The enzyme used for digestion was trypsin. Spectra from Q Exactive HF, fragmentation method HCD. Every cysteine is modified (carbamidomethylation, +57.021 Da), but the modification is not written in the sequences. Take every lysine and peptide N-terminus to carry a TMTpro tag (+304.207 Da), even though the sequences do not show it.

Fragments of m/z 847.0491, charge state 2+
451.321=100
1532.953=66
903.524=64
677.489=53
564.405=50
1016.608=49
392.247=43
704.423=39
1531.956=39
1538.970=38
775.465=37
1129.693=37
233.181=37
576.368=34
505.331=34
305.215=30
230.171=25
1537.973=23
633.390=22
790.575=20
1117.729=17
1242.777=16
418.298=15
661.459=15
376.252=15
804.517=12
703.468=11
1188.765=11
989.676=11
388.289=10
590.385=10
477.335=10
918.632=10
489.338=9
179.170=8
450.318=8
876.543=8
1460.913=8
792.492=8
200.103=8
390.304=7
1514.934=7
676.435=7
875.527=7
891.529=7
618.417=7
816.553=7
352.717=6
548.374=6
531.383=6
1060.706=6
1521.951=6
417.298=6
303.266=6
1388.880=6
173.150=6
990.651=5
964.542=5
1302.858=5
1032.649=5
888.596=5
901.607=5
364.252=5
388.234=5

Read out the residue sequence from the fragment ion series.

The precursor's neutral mass is 1692.084 Da, given m/z 847.0491 and charge 2+.

y-ion ladder, read starting at the C-terminus, from H2O plus a proton (19.018):
y1 451.321: +432.303 = K(+304.21)
y2 564.405: +113.084 = L/I
y3 677.489: +113.084 = L/I
y4 790.575: +113.086 = L/I
y5 918.632: +128.057 = Q
y6 989.676: +71.044 = A
y7 1060.706: +71.030 = A
y8 1117.729: +57.023 = G
y9 1188.765: +71.036 = A
Last y ion to MH+: 504.33 = a gap that fits L/I + S, or T + V, after taking off the terminal +304.21 (order open)

b ladder, starting at 1.007 for a proton, read from the N-terminus:
b1 392.247: +391.240 = S with the terminal +304.21
b2 505.331: +113.084 = L/I
b3 576.368: +71.037 = A
b4 633.390: +57.022 = G
b5 704.423: +71.033 = A
b6 775.465: +71.042 = A
b7 903.524: +128.059 = Q
b8 1016.608: +113.084 = L/I
b9 1129.693: +113.085 = L/I
b10 1242.777: +113.084 = L/I
From the last b ion up to MH+ less water: 432.30 = K(+304.21)

Matched peptide: SLAGAAQILLK. Calculated mass: 1692.079 Da. The masses do not tell L from I, so that choice is not read from the ladders.

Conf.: 99%
Identified fragments: int. AQ = 200.103, intact tag = 305.215, a1 = 364.252, b1 = 392.247, y1 = 451.321, a2 = 477.335, b2 = 505.331, a3 = 548.374, y2 = 564.405, b3 = 576.368, b4 = 633.390, a5 = 676.435, y3 = 677.489, b5 = 704.423, b6 = 775.465, y4 = 790.575, a7 = 875.527, y5-NH3 = 901.607, b7 = 903.524, y5 = 918.632, y6 = 989.676, b8 = 1016.608, y7 = 1060.706, y8 = 1117.729, b9 = 1129.693, y9 = 1188.765, b10 = 1242.777